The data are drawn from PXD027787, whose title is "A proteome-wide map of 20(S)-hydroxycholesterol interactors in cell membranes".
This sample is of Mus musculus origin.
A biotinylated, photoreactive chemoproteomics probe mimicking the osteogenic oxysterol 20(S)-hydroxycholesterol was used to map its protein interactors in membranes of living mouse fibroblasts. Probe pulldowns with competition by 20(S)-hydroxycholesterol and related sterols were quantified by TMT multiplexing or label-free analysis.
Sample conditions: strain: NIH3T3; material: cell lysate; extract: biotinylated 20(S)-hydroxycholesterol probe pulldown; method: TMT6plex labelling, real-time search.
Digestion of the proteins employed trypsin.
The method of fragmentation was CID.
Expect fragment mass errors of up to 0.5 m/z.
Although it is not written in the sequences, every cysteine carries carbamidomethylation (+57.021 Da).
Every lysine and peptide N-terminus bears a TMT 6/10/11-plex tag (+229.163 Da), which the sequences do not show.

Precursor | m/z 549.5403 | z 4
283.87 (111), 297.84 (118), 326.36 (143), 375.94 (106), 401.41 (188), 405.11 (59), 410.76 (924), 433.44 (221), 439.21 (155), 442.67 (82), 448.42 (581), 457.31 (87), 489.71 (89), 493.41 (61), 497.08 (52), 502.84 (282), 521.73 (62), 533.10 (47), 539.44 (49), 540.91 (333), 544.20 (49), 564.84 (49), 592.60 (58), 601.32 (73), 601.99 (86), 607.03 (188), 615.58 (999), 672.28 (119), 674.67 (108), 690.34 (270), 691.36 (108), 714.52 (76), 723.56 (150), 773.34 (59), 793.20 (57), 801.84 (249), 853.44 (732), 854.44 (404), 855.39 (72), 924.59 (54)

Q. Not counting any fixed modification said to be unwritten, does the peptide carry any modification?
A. No.

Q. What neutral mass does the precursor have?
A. 2194.132 Da, from (m/z − 1.00728) × 4.

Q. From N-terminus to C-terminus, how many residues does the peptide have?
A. Peptide length = 18 residues.

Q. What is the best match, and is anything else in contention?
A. GLGHGVDLNHIYGETLDR [0.99]

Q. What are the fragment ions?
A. 297.84 b4++, 326.36 b5++, 375.94 b6++, 410.76 b10+++, 433.44 b7++, 439.21 b3-H2O, 448.42 b11+++, 457.31 b3, 489.71 b8++, 502.84 b12+++, 615.58 b10++, 672.28 b11++ or y6-H2O, 674.67 b17+++, 690.34 y6, 691.36 y6 isotope, 714.52 y12-H2O++, 723.56 y12++, 801.84 y14++, 853.44 y7, 854.44 y7 isotope